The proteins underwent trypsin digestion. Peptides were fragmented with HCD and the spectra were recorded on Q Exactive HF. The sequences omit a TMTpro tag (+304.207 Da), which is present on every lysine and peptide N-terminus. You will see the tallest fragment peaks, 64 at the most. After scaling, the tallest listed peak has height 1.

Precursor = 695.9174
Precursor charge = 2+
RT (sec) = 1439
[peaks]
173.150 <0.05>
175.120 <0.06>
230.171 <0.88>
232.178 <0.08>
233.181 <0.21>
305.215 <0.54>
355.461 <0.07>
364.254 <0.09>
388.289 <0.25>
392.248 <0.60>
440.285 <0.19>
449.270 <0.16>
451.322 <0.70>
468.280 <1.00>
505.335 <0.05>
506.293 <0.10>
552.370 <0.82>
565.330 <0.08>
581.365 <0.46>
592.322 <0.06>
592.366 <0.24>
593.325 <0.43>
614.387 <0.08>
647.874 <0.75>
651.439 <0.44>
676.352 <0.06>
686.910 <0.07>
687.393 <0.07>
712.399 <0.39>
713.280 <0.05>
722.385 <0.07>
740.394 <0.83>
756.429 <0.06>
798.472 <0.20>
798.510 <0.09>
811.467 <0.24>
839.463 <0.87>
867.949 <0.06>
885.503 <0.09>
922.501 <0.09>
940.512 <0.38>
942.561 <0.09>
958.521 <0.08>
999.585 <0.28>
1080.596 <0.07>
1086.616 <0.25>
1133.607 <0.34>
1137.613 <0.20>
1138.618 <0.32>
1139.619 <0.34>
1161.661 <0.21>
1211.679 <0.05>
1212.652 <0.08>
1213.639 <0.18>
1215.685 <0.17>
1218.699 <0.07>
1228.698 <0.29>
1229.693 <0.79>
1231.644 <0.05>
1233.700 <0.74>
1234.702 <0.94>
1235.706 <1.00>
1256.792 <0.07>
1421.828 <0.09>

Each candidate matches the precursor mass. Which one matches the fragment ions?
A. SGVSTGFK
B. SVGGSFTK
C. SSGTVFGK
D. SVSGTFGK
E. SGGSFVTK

Result: E, SGGSFVTK.

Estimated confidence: 99%
Explained peaks: 451.322: y1+, 552.370: y2+, 651.439: y3+, 798.510: y4+, 942.561: y6+, 999.585: y7+, 392.248: b1+, 449.270: b2+, 506.293: b3+, 593.325: b4+, 740.394: b5+, 839.463: b6+, 940.512: b7+, 722.385: b5-H2O+, 922.501: b7-H2O+, 364.254: a1+, 565.330: a4+, 712.399: a5+, 811.467: a6+, 686.910: prec-H2O++, 305.215: intact tag